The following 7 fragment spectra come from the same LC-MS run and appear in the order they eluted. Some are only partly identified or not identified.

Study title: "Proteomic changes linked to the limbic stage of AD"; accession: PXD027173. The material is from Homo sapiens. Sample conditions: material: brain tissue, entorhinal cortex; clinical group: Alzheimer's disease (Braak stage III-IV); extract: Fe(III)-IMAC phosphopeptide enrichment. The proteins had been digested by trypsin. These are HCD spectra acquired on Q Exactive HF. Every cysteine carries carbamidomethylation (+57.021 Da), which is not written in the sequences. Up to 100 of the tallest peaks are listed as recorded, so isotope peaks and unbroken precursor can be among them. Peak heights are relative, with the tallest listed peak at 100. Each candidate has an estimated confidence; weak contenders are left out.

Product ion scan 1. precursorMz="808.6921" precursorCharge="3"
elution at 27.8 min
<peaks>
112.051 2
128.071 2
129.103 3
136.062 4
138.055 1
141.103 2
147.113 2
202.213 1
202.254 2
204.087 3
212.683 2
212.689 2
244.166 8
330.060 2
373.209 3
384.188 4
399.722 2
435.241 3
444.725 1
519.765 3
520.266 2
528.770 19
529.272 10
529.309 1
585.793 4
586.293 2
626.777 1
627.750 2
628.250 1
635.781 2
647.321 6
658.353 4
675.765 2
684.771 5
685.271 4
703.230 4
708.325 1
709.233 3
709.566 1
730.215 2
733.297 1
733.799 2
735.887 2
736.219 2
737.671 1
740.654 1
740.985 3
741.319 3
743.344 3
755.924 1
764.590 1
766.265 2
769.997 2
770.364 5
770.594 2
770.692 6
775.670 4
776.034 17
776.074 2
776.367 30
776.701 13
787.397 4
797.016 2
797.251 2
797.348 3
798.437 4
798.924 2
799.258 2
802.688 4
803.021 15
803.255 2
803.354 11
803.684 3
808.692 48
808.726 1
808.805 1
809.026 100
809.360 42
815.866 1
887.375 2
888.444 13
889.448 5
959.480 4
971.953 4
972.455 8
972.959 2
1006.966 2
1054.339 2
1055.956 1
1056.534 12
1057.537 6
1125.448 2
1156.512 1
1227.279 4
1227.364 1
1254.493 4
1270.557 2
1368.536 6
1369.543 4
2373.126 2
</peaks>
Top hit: VSQS(ph)PSKDSEENPATEERPEK
Chance of being right: 80%
Other contenders: VS(ph)QSPSKDSEENPATEERPEK - 15%
Localization is not certain.
Measured neutral mass: 2423.054 Da
Interpreted peaks (top candidate):
809.026,p 3+ M+1
808.692,p 3+
809.360,p 3+ M+2
776.367,p-H3PO4 3+ M+1
528.770,y9 2+
776.034,p-H3PO4 3+
803.021,p-NH3 3+
776.701,p-H3PO4 3+ M+2
888.444,y7
1056.534,y9
803.354,p-NH3 3+ M+1
529.272,y9 2+ M+1
972.455,y17 2+ M+1
1368.536,b12
1057.537,y9 M+1
684.771,b12 2+
889.448,y7 M+1
770.364,y6-NH3
971.953,y17 2+
959.480,y8
802.688,p-H2O 3+
787.397,y6
1254.493,b11
685.271,b12 2+ M+1
658.353,y5
775.670,y20 3+
585.793,y10 2+
1369.543,b12 M+1
384.188,b4-H3PO4
129.103,y1-H2O
803.684,p-NH3 3+ M+2
373.209,y3
519.765,y9-H2O 2+
675.765,b12-H2O 2+
147.113,y1
635.781,b12-H3PO4 2+
1270.557,b12-H3PO4
972.959,y17 2+ M+2
586.293,y10 2+ M+1
1125.448,b10
520.266,y9-H2O 2+ M+1
733.799,b13 2+ M+1
627.750,b11 2+
529.309,y4
1156.512,b11-H3PO4
628.250,b11 2+ M+1
733.297,b13 2+
444.725,y7 2+
815.866,y14 2+

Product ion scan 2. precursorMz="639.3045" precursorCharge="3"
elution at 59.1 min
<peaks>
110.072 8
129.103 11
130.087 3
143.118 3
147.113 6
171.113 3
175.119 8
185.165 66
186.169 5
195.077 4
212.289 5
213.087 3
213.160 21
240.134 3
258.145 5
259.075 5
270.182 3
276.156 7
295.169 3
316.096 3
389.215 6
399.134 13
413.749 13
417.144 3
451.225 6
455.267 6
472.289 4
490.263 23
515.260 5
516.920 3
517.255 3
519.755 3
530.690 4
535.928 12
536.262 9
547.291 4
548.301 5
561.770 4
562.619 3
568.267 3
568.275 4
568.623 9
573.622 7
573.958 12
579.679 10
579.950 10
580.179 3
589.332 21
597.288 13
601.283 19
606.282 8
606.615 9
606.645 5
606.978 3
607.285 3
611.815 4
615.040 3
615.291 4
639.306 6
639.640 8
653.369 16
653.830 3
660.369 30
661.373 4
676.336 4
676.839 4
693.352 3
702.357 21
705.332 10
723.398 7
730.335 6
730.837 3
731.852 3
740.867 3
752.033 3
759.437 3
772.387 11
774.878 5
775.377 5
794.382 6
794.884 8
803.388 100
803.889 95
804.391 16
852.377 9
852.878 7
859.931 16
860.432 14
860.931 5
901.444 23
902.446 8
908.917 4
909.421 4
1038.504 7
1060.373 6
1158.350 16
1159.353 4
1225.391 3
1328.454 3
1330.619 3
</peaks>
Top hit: VLGS(ph)QEALHPVHYEEK
Chance of being right: 99%
Calculated monoisotopic mass: 1914.8877 Da; Measured neutral mass: 1914.892 Da
Interpreted peaks:
803.388,y14-H3PO4 2+
803.889,y14-H3PO4 2+ M+1
185.165,a2
901.444,y7
213.160,b2
804.391,y14-H3PO4 2+ M+2
859.931,y15-H3PO4 2+
860.432,y15-H3PO4 2+ M+1
597.288,b11-H2O 2+
129.103,y1-H2O
852.377,y14 2+
606.615,y15 3+ M+1
639.640,p 3+ M+1
606.282,y15 3+
902.446,y7 M+1
110.072,imm H
276.156,y2
852.878,y14 2+ M+1
1038.504,y8
639.306,p 3+
147.113,y1
451.225,y7 2+
186.169,a2 M+1
775.377,y13-H3PO4 2+ M+1
606.645,p-H3PO4 3+
860.931,y15-H3PO4 2+ M+2
774.878,y13-H3PO4 2+
258.145,y2-H2O
676.839,y11 2+ M+1
676.336,y11 2+
909.421,y15 2+ M+1
611.815,y10 2+
908.917,y15 2+
130.087,y1-NH3
568.267,y4
171.113,LG internal
143.118,LG-CO internal
606.978,p-H3PO4 3+ M+1
270.182,b3
519.755,y8 2+
731.852,y12-NH3 2+

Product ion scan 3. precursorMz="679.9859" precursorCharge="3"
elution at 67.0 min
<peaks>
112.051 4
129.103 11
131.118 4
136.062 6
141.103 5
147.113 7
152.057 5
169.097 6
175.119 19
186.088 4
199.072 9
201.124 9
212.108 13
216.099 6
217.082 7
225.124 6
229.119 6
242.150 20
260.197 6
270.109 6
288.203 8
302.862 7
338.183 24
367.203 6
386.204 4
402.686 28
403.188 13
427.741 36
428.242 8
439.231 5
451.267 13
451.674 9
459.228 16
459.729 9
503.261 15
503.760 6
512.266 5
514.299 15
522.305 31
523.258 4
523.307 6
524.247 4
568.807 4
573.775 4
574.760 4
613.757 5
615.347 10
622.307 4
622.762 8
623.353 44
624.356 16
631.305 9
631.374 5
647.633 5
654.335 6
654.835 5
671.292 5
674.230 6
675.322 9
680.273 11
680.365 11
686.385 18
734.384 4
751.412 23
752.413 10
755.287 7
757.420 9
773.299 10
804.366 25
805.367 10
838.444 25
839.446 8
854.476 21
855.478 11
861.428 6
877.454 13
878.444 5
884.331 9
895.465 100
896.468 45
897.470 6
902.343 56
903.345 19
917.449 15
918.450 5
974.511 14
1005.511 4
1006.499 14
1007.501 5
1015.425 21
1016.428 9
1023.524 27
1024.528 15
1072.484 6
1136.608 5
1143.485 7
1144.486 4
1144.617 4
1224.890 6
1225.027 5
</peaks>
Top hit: S(ph)PNHGTVELQGSQTALYR
Chance of being right: 75%
Other contenders: SPNHGT(ph)VELQGSQTALYR - 25%
Localization is not certain.
Measured neutral mass: 2036.936 Da
Interpreted peaks (top candidate):
895.465,y8
902.343,b8
896.468,y8 M+1
623.353,y5
522.305,y4
402.686,b8-H3PO4 2+
1023.524,y9
804.366,b8-H3PO4
838.444,y7
338.183,y2
751.412,y6
1015.425,b9
242.150,LQ internal
903.345,b8 M+1
175.119,y1
624.356,y5 M+1
459.228,b9-H3PO4 2+
1024.528,y9 M+1
503.261,y9-H2O 2+
917.449,b9-H3PO4
1006.499,y9-NH3
451.267,y3
877.454,y8-H2O
403.188,b8-H3PO4 2+ M+1
805.367,b8-H3PO4 M+1
773.299,b7
752.413,y6 M+1
201.124,TV internal
884.331,b8-H2O
675.322,b7-H3PO4
451.674,b8 2+
459.729,b9-H3PO4 2+ M+1
1016.428,b9 M+1
839.446,y7 M+1
755.287,b7-H2O
1143.485,b10
523.307,y4 M+1
897.470,y8 M+2
229.119,VE internal
367.203,y6-H2O 2+
503.760,y9-H2O 2+ M+1
216.099,SQ internal
674.230,b6
439.231,y8-H2O 2+
512.266,y9 2+
918.450,b9-H3PO4 M+1
878.444,y8-NH3
1007.501,y9-NH3 M+1
1136.608,y10
1005.511,y9-H2O
1144.486,b10 M+1
386.204,LQGS internal
734.384,y6-NH3
186.088,QG internal
568.807,y10 2+
523.258,b10-H3PO4 2+

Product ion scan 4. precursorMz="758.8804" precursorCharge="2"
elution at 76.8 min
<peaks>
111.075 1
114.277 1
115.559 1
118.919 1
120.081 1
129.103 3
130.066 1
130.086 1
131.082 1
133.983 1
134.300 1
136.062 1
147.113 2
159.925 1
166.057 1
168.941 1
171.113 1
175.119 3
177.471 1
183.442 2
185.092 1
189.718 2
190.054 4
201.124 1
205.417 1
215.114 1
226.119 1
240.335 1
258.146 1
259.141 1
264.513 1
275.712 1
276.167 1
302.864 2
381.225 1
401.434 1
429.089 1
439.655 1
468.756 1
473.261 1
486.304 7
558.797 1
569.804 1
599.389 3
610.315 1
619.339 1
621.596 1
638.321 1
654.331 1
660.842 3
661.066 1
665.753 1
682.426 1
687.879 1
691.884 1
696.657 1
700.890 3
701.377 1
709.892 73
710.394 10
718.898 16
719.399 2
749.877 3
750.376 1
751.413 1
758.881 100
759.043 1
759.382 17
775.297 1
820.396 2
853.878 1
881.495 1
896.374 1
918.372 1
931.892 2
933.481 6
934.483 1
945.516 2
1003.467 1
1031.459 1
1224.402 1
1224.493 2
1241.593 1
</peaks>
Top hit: (pyro)-QVSGPERT(ph)IPITR
Chance of being right: 98%
Calculated monoisotopic mass: 1515.7447 Da; Measured neutral mass: 1515.746 Da
Interpreted peaks:
758.881,p 2+
709.892,p-H3PO4 2+
759.382,p 2+ M+1
710.394,p-H3PO4 2+ M+1
486.304,y4
933.481,b9-H3PO4
749.877,p-H2O 2+
599.389,y5
175.119,y1
820.396,b8-H3PO4
468.756,y7 2+
918.372,b8
934.483,b9-H3PO4 M+1
1031.459,b9
276.167,y2
682.426,y6-H3PO4
610.315,y10 2+
1003.467,a9
750.376,p-H2O 2+ M+1
259.141,y2-NH3
1241.593,b11

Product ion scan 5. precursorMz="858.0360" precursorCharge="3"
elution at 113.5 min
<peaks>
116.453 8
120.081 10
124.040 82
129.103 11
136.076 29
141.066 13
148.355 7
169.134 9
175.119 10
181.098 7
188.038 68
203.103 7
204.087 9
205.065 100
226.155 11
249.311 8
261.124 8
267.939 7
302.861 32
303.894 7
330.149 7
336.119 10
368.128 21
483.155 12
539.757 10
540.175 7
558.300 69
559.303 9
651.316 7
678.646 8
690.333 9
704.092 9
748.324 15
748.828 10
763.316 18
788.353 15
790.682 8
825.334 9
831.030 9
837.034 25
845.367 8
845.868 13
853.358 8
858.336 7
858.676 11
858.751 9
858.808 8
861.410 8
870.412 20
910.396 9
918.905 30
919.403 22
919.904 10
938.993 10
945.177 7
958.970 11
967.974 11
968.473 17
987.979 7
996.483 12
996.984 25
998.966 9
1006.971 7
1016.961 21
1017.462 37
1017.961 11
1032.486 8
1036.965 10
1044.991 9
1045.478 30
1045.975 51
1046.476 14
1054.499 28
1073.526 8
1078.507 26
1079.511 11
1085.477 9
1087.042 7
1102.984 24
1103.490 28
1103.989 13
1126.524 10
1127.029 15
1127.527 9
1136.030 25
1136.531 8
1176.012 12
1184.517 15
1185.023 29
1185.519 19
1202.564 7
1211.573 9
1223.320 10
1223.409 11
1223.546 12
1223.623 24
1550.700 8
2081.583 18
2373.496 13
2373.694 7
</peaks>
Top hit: GM(ox)YDGPVFDLTTT(ph)PKGGT(ph)PAGSAR
Chance of being right: 65%
Other contenders: GM(ox)YDGPVFDLTT(ph)TPKGGT(ph)PAGSAR - 15%; GM(ox)YDGPVFDLT(ph)TTPKGGT(ph)PAGSAR - 10%
Localization is not certain.
Measured neutral mass: 2571.086 Da
Interpreted peaks (top candidate):
205.065,b2
558.300,y6
1045.975,y20 2+ M+1
1017.462,y19 2+ M+1
1045.478,y20 2+
918.905,y17 2+
1185.023,y22 2+ M+1
136.076,imm Y
1103.490,y21 2+ M+1
1078.507,y11
996.984,y20-H3PO4 2+ M+1
1102.984,y21 2+
919.403,y17 2+ M+1
1016.961,y19 2+
368.128,b3
1185.519,y22 2+ M+2
968.473,y19-H3PO4 2+ M+1
1184.517,y22 2+
1046.476,y20 2+ M+2
141.066,b2-CH4SO
845.868,y16 2+ M+1
1103.989,y21 2+ M+2
1176.012,y22-NH3 2+
996.483,y20-H3PO4 2+
483.155,b4
967.974,y19-H3PO4 2+
1079.511,y11 M+1
1017.961,y19 2+ M+2
175.119,y1
120.081,imm F
539.757,y11 2+
336.119,YDG internal
1036.965,y20-NH3 2+
919.904,y17 2+ M+2
559.303,y6 M+1
910.396,y17-NH3 2+
845.367,y16 2+
853.358,y9
540.175,b5

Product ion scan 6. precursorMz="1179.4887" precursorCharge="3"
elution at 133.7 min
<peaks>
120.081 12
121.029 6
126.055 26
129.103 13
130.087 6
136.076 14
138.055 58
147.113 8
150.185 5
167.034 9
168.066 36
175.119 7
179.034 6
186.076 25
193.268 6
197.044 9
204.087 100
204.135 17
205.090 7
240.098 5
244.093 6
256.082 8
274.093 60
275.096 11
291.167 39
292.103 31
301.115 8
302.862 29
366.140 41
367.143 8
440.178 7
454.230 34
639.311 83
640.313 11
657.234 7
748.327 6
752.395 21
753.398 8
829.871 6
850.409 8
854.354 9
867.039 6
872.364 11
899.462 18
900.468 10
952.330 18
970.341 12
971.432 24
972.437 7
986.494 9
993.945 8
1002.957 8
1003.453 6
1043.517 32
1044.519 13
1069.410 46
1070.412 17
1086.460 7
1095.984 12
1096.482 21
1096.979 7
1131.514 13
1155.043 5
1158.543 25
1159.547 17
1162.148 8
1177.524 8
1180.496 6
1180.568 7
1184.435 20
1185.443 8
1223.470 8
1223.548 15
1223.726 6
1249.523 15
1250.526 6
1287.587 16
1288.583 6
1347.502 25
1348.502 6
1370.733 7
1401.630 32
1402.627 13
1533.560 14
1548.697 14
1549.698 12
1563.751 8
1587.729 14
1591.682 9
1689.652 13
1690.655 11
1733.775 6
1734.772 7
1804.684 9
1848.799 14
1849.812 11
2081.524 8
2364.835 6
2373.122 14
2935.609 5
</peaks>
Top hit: KEDS(ph)DDSLVDYGEGVNGQFNEDGSFIGQYSGK
Chance of being right: 80%
Other contenders: KEDSDDS(ph)LVDYGEGVNGQFNEDGSFIGQYSGK - 10%
Localization is not certain.
Measured neutral mass: 3535.444 Da
Interpreted peaks (top candidate):
639.311,y6
1069.410,b9
291.167,y3
454.230,y4
1043.517,y10
1401.630,y13
1347.502,b11
1158.543,y11
971.432,b9-H3PO4
752.395,y7
1184.435,b10
952.330,b8-H2O
899.462,y8
1070.412,b9 M+1
1159.547,y11 M+1
204.135,y2
1287.587,y12
1249.523,b11-H3PO4
136.076,imm Y
1533.560,b13
1548.697,y14
129.103,y1-H2O
1689.652,b15
1044.519,y10 M+1
1402.627,y13 M+1
970.341,b8
1549.698,y14 M+1
120.081,imm F
872.364,b8-H3PO4
1690.655,b15 M+1
640.313,y6 M+1
900.468,y8 M+1
1591.682,b15-H3PO4
986.494,y9
147.113,y1
993.945,y19-NH3 2+
1185.443,b10 M+1
753.398,y7 M+1
1086.460,b10-H3PO4
1734.772,y16 M+1
972.437,b9-H3PO4 M+1
1288.583,y12 M+1
1250.526,b11-H3PO4 M+1
1348.502,b11 M+1
1733.775,y16
244.093,NE internal
130.087,y1-NH3
829.871,y15-H2O 2+

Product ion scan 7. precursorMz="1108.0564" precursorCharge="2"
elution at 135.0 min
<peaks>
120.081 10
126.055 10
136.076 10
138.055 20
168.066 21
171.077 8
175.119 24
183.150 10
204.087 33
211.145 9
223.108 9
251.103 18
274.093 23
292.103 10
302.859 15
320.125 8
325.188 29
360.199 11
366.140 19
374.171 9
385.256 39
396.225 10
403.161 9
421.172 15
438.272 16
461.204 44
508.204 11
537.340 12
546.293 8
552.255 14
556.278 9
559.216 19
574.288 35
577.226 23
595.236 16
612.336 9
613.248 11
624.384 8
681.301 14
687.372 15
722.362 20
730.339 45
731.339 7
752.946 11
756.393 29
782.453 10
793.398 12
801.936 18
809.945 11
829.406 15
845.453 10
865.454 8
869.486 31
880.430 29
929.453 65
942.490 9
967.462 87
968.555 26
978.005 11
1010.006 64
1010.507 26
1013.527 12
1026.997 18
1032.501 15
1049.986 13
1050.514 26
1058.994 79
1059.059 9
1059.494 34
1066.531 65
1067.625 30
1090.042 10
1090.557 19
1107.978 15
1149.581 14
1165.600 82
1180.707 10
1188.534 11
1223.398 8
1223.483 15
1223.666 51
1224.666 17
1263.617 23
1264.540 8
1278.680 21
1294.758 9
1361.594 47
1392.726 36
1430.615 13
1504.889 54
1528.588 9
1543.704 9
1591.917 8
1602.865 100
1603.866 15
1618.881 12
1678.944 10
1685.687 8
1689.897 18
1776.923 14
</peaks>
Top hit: SYSTSSPINIVVSSAGLS(ph)PIR
Chance of being right: 99%
Calculated monoisotopic mass: 2214.0933 Da; Measured neutral mass: 2214.098 Da
Interpreted peaks:
1602.865,y15
967.462,y9
1165.600,y11
1066.531,y10
1504.889,y15-H3PO4
385.256,y3
1392.726,y13
869.486,y9-H3PO4
1067.625,y11-H3PO4
325.188,PIN internal
880.430,y8
1050.514,b10
968.555,y10-H3PO4
175.119,y1
1278.680,y12
722.362,y6
1689.897,y16
251.103,b2
801.936,y15 2+
595.236,b6-H2O
438.272,PINI internal
1032.501,b10-H2O
1603.866,y15 M+1
421.172,b4-H2O
1776.923,y17
1149.581,b11
552.255,y4
537.340,PINIV internal
793.398,y7
752.946,y15-H3PO4 2+
613.248,b6
508.204,b5-H2O
845.453,y16 2+
1678.944,y17-H3PO4
183.150,PI-CO internal
136.076,imm Y
782.453,y8-H3PO4
1180.707,y12-H3PO4
223.108,a2
211.145,PI internal
1294.758,y13-H3PO4
1059.059,p-H3PO4 2+
1591.917,y16-H3PO4
624.384,y6-H3PO4
320.125,b3-H2O